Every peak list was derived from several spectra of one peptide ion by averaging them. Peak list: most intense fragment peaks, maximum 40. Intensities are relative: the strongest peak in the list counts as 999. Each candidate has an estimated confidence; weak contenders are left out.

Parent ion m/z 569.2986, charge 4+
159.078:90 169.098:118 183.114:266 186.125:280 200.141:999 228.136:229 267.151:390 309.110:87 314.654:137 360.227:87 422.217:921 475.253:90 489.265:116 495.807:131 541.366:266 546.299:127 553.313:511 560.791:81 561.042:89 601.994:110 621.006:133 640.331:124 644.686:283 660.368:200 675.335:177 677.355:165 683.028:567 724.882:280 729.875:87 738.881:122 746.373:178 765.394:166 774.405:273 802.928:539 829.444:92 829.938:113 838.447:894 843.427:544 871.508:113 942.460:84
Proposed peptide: NLDLDGIIAEVRAQYEDIAR
Certainty: 60%
Other candidates: none
Peaks accounted for: a2 (200.141), y18+++ (683.028), y15-H2O++ (843.427), y17+++ (644.686), b2 (228.136), b14-NH3++ (746.373), y11++ (675.335)

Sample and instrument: The sample was obtained from Escherichia coli. Method used for fragmentation: HCD.